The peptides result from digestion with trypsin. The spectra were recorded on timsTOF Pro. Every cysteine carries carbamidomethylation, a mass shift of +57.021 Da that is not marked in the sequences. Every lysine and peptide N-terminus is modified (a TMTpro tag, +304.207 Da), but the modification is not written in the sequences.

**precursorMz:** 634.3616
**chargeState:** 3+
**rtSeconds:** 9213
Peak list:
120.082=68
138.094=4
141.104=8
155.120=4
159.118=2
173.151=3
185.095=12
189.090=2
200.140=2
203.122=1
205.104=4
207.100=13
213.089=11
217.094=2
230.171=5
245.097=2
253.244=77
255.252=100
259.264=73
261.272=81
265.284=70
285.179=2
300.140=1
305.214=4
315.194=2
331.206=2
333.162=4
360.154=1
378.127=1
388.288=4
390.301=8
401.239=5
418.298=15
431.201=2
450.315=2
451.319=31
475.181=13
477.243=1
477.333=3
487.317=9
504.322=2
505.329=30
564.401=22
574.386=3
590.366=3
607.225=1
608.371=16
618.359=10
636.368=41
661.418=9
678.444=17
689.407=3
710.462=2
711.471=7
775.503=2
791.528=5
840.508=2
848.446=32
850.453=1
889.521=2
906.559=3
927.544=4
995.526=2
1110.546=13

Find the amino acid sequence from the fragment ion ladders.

From precursor m/z 634.3616 and charge 3+, the neutral mass comes to 1900.063 Da.

y series, C-terminal residue first, counted from water plus a proton (19.018):
y1 451.319: +432.301 = K(+304.21)
y2 564.401: +113.082 = L/I
y3 678.444: +114.043 = N
y4 791.528: +113.084 = L/I
y5 906.559: +115.031 = D
Beyond the last y ion, up to the whole peptide (MH+): 994.51 = residues not identified by this step

b ladder, starting at 1.007 for a proton, read from the N-terminus:
b1 418.298: +417.291 = L/I with the terminal +304.21
b2 505.329: +87.031 = S
b3 636.368: +131.039 = M
b5 848.446: +212.078 = possibly D + P
b6 995.526: +147.080 = F
b7 1110.546: +115.020 = D

Together the steps give LSM<212.078>FDLNLK, with each open stretch written as its mass. L stands for leucine or isoleucine, which have the same mass.

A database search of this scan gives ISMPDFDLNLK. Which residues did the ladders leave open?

212.078: PD, 212.080 by calculation
The peptide's calculated mass is 1900.063 Da.

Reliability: 99%
Ion assignments:
mz,ion
451.319,y1+
564.401,y2+
678.444,y3+
791.528,y4+
906.559,y5+
418.298,b1+
505.329,b2+
636.368,b3+
848.446,b5+
995.526,b6+
1110.546,b7+
661.418,y3-NH3+
889.521,y5-NH3+
487.317,b2-H2O+
618.359,b3-H2O+
390.301,a1+
477.333,a2+
608.371,a3+
360.154,int PDF
378.127,int DFD
475.181,int PDFD
120.082,Imm-F
305.214,tag ion